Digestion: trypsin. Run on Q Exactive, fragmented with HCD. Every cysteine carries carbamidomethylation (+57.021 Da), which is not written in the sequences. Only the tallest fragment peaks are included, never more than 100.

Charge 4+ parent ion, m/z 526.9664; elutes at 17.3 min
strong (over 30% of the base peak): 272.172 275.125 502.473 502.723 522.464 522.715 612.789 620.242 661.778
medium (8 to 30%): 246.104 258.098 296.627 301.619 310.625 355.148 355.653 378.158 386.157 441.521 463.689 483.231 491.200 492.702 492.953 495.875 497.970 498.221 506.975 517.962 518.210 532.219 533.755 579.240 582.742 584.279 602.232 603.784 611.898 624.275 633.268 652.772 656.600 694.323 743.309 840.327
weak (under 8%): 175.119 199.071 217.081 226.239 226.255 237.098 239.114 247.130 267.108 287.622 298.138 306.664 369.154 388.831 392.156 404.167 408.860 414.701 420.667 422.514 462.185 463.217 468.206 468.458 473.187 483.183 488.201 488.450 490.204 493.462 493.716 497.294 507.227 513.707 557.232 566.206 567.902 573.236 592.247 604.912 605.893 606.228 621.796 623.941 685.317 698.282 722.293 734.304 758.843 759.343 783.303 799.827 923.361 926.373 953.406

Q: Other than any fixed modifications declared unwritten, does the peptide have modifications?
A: Yes, phosphorylation on S15.

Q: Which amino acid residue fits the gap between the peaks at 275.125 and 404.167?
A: A difference of 129.042 is observed; it matches glutamate (E), residue mass 129.043.

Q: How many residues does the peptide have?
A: Residues: 17.

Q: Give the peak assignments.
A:
175.119: y(1)
272.172: y(2)
298.138: y(4)^2
355.653: y(5)^2
926.373: y(7)
463.689: y(7)^2
532.219: y(8)^2
355.148: y(8)^3
582.742: y(9)^2
388.831: y(9)^3
633.268: y(10)^2
422.514: y(10)^3
661.778: y(11)^2
441.521: y(11)^3
743.309: y(12)^2
495.875: y(12)^3
567.902: y(14)^3
656.600: y(16)^3
492.702: y(16)^4
275.125: b(2)
404.167: b(3)
491.200: b(4)
246.104: b(4)^2
620.242: b(5)
310.625: b(5)^2
783.303: b(6)
392.156: b(6)^2
840.327: b(7)
420.667: b(7)^2
698.282: b(12)^2
611.898: b(15)^3
497.294: y(4)-98
306.664: y(5)-98^2
414.701: y(7)-98^2
483.231: y(8)-98^2
533.755: y(9)-98^2
584.279: y(10)-98^2
612.789: y(11)-98^2
652.772: y(11)-18^2
694.323: y(12)-98^2
734.304: y(12)-18^2
758.843: y(13)-98^2
386.157: b(3)-18
473.187: b(4)-18
237.098: b(4)-18^2
602.232: b(5)-18
301.619: b(5)-18^2
923.361: b(8)-18
462.185: b(8)-18^2
247.130: a(2)
592.247: a(5)
502.473: parent-98^4
522.464: parent-18^4
522.715: parent-17^4
199.071: internal ES-18
217.081: internal ES
239.114: internal TH
267.108: internal HE
483.183: internal HESE
492.953: y(16)^4 iso1
502.723: parent-98^4 iso1
759.343: y(13)-98^2 iso1

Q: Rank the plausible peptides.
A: {"HHESEYGTTHSEDRS(ph)PR": "secure, 99%"}